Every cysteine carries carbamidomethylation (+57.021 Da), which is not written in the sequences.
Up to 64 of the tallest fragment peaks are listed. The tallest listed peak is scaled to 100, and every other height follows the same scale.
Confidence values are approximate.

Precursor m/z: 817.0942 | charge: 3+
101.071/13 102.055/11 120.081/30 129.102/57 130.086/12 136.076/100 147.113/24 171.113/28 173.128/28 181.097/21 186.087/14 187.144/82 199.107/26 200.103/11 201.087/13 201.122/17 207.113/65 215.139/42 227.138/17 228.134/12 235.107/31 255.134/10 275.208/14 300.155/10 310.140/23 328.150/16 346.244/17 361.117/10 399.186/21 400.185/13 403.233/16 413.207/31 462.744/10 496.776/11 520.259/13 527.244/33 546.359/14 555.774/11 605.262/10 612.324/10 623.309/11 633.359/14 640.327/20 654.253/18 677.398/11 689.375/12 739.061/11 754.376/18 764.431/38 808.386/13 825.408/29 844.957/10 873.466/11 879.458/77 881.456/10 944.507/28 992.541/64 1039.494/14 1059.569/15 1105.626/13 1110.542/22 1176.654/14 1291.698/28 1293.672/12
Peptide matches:
- YAPTEAQLNAVDALIDSMSLAKK | very strong, 99%
Modifications: none
Formula: C107H177N27O36S
Theoretical neutral mass: 2448.2570 Da
Intensity explained: 66%
Species: Homo sapiens
Matched peaks: 136.076: imm Y, 879.458: y8+, 207.113: a2+, 992.541: y9+, 129.102: y1-H2O+, 764.431: y7+, 527.244: PTEAQ internal, 235.107: b2+, 171.113: AV internal, 944.507: y18++, 1291.698: y12+, 173.128: SL-CO internal, 199.107: PT internal, 147.113: y1+, 310.140: PTE-H2O internal, 181.097: PT-H2O internal, 399.186: APTE internal, 640.327: PTEAQL internal, 346.244: y3+, 201.122: SL internal, 328.150: PTE internal, 186.087: NA internal, 275.208: y2+, 546.359: y5+, 1176.654: y11+, 1105.626: y10+, 400.185: NAVD internal, 101.071: imm Q, 201.087: EA internal, 228.134: LN internal, 130.086: y1-NH3+, 677.398: y6+, 739.061: y21+++, 496.776: y9++, 200.103: AQ internal, 102.055: imm E, 844.957: y16++, 300.155: DAL internal

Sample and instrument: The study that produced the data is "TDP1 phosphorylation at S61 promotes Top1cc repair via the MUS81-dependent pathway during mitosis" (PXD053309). The sample is from Homo sapiens. The study asks how CDK1-dependent phosphorylation of TDP1 at S61 controls repair of trapped topoisomerase 1–DNA complexes during mitosis. Mass spectrometry of anti-FLAG immunoprecipitated FLAG-TDP1 from MCF-7 breast cancer cells was used to identify TDP1 phosphorylation sites, comparing camptothecin-treated and untreated cells. The sample was digested using trypsin. Instrument = Q Exactive; fragmentation = HCD.